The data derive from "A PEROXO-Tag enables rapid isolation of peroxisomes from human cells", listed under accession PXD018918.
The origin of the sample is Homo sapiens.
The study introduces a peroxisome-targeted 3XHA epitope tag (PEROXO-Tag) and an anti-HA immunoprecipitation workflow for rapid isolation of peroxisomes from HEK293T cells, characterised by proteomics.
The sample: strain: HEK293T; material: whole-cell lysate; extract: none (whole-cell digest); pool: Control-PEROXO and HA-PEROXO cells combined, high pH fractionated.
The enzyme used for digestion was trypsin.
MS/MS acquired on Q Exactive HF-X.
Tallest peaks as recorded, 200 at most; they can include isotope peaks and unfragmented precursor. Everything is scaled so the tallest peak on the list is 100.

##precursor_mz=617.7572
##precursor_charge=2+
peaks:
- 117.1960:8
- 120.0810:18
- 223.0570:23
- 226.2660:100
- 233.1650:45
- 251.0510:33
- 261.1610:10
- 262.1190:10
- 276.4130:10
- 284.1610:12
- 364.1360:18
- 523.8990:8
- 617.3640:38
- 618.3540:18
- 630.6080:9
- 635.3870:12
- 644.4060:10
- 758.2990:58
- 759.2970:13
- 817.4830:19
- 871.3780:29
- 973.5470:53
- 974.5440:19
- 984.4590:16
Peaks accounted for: 758.2990 [y6]; 871.3780 [y7 +I]; 984.4590 [y8 +L]; 251.0510 [b2 +TC[+45.9877]]; 364.1360 [b3 +L]; 223.0570 [a2]; 120.0810 [immonium F]; 759.2970 [y6 13C]
Candidate: TC[+45.9877]LIC[+45.9877]ADTFR [probable]
Modified residues: methylthio (MMTS) blocking on C2 and methylthio (MMTS) blocking on C5 | Monoisotopic mass: 1233.5014 Da | Error: -1.3 ppm | From protein: Signal recognition particle subunit SRP54 (SRP54, P61011) | Residues: 132-141